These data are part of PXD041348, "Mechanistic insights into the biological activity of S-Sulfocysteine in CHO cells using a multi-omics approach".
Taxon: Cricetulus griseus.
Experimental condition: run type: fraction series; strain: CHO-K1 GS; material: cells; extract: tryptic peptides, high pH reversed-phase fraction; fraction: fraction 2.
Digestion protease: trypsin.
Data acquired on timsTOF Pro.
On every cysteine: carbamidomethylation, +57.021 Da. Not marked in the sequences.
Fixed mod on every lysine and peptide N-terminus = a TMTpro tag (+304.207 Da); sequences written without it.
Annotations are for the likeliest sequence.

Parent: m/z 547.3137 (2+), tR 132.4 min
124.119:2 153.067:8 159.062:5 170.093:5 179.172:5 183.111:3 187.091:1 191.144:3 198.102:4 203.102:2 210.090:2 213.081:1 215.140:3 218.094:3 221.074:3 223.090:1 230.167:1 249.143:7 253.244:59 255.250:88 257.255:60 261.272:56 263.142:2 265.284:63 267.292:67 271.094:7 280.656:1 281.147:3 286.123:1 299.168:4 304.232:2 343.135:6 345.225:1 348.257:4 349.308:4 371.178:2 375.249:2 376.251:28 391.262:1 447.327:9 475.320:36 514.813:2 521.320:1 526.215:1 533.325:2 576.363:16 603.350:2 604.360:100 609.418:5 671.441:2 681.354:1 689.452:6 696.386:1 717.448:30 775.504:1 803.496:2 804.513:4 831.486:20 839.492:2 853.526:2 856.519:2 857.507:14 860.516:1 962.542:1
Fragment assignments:
263.142,y2
348.257,a1
376.251,b1
447.327,a2
475.320,b2
576.363,a3
604.360,b3
689.452,a4
717.448,b4
803.496,a5
831.486,b5
962.542,b6
Top candidate: AVELNMI
Certainty: probable, 95%
Also possible: none
Neutral mass: 1092.613 Da